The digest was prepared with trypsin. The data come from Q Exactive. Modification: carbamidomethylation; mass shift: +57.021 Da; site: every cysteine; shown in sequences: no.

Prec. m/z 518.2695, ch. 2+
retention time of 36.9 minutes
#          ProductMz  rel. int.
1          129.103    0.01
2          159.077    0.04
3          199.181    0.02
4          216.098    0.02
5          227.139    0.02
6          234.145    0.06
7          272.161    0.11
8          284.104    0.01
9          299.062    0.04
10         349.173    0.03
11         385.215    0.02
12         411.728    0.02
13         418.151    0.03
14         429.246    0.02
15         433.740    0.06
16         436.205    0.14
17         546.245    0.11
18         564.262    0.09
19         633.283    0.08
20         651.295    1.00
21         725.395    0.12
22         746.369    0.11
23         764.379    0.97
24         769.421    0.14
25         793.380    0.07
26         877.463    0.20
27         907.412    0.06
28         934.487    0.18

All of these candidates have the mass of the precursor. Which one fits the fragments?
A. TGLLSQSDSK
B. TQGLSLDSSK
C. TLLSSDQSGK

A fits best.

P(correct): 99%
Matched peaks: 129.103 = y1-H2O, 159.077 = b2, 216.098 = internal SQ, 234.145 = y2, 272.161 = b3, 349.173 = y3, 436.205 = y4, 564.262 = y5, 633.283 = y6-H2O, 651.295 = y6, 746.369 = y7-H2O, 764.379 = y7, 877.463 = y8, 934.487 = y9